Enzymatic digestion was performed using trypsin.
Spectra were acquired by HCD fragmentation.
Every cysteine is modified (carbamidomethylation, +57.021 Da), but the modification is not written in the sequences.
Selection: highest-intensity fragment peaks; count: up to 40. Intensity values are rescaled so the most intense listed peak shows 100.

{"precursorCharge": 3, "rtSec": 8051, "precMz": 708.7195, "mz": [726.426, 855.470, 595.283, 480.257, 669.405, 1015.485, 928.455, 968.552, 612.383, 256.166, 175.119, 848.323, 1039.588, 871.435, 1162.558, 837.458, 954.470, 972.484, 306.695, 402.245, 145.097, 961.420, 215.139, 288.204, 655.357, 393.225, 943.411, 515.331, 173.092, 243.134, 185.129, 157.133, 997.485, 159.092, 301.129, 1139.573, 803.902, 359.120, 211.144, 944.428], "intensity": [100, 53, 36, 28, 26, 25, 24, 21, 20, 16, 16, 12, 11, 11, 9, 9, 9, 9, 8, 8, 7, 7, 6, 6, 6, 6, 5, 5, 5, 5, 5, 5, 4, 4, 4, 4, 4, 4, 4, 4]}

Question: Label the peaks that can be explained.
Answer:
157.133: internal AL-CO
159.092: imm(W)
175.119: y1
185.129: internal AL
211.144: internal PL
215.139: internal LE-CO
243.134: internal LE
256.166: b3
288.204: y2
301.129: internal NW
306.695: y5(2+)
402.245: y3
515.331: y4
612.383: y5
655.357: b6
669.405: y6
726.426: y7
837.458: y8-H2O
855.470: y8
954.470: b9-H2O
968.552: y9
972.484: b9
1039.588: y10
1139.573: b11-NH3

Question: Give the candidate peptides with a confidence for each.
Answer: AALVNWTESLALEGGPLNIR
Match confidence: 99%